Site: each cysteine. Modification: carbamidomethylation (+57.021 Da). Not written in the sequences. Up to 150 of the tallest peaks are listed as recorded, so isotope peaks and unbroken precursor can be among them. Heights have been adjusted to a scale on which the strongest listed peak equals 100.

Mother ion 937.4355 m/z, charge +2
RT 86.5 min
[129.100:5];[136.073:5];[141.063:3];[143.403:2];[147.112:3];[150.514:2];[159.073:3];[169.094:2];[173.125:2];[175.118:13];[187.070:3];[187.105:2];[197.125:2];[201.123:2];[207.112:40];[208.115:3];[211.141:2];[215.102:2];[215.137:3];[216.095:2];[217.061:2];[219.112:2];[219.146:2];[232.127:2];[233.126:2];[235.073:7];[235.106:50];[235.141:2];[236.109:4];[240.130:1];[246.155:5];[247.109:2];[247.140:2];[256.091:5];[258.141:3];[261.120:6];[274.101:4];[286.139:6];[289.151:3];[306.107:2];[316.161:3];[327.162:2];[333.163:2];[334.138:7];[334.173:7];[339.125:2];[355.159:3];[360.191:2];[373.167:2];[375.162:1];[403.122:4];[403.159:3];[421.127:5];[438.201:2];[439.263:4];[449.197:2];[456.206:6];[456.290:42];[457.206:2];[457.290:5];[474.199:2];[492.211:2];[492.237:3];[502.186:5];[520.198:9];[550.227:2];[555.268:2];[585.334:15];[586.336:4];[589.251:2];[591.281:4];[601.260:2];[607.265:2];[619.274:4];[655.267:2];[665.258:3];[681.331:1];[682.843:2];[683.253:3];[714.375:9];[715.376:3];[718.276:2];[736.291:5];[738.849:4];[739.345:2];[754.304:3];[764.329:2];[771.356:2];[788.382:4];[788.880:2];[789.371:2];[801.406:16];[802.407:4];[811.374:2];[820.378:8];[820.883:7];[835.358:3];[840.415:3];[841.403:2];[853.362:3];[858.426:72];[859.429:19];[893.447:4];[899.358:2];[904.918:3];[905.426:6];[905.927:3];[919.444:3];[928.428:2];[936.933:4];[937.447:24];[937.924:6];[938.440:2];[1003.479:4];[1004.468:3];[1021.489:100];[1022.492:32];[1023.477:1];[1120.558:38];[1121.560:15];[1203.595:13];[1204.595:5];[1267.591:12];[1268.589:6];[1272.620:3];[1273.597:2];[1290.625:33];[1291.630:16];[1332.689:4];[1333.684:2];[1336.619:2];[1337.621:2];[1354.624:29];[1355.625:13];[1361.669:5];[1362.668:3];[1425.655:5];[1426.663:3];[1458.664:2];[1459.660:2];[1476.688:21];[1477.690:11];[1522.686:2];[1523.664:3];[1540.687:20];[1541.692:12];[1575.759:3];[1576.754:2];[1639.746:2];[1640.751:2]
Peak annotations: 175.118 y(1); 246.155 y(2); 456.290 y(4); 585.334 y(5); 714.375 y(6); 801.406 y(7); 858.426 y(8); 1021.489 y(9); 1120.558 y(10); 1267.591 y(11); 1354.624 y(12); 1425.655 y(13); 1540.687 y(14); 1639.746 y(15); 820.378 y(15)++; 235.106 b(2); 334.173 b(3); 449.197 b(4); 607.265 b(6); 754.304 b(7); 439.263 y(4)-NH3; 840.415 y(8)-H2O; 841.403 y(8)-NH3; 1003.479 y(9)-H2O; 1004.468 y(9)-NH3; 1203.595 y(11)-CH4SO; 1290.625 y(12)-CH4SO; 1336.619 y(12)-H2O; 1361.669 y(13)-CH4SO; 1476.688 y(14)-CH4SO; 1522.686 y(14)-H2O; 1523.664 y(14)-NH3; 1575.759 y(15)-CH4SO; 788.382 y(15)-CH4SO++; 811.374 y(15)-H2O++; 316.161 b(3)-H2O; 736.291 b(7)-H2O; 789.371 b(8)-CH4SO; 835.358 b(8)-H2O; 207.112 a(2); 905.426 prec-CH4SO++; 928.428 prec-H2O++; 187.070 internal DA; 211.141 internal PL; 215.102 internal VD; 235.073 internal SM(ox); 247.109 internal M(ox)V; 256.091 internal DAS-H2O; 274.101 internal DAS; 286.139 internal VDA; 373.167 internal VDAS; 136.073 immonium Y; 208.115 a(2) 13C; 236.109 b(2) 13C; 457.290 y(4) 13C; 586.336 y(5) 13C; 715.376 y(6) 13C; 788.880 y(15)-CH4SO++ 13C; 802.407 y(7) 13C; 820.883 y(15)++ 13C; 859.429 y(8) 13C; 905.927 prec-CH4SO++ 13C; 1022.492 y(9) 13C; 1121.560 y(10) 13C; 1204.595 y(11)-CH4SO 13C; 1268.589 y(11) 13C; 1291.630 y(12)-CH4SO 13C; 1337.621 y(12)-H2O 13C; 1355.625 y(12) 13C; 1362.668 y(13)-CH4SO 13C; 1426.663 y(13) 13C; 1477.690 y(14)-CH4SO 13C; 1541.692 y(14) 13C; 1576.754 y(15)-CH4SO 13C; 1640.751 y(15) 13C
Likeliest peptide: SFVDASM(ox)VYGSEEPLAR
Conf.: 99%
Elemental formula: C81H124N20O29S
Calculated monoisotopic mass: 1872.8564 Da
Mass error: +0.0 ppm
Intensity explained: 79%
Backbone bonds with an ion: 14 of 16
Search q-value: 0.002
Organism: Homo sapiens
Precursor neutral mass: 1872.856 Da
Termini: one end was not made by the enzyme
Order not shown by the fragments: S1-F2, P14-L15

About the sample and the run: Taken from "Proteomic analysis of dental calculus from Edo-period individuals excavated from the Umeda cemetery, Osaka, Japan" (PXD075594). In terms of species, the sample is from Homo sapiens. The digesting enzyme was trypsin. Run on Q Exactive Plus, fragmented with HCD.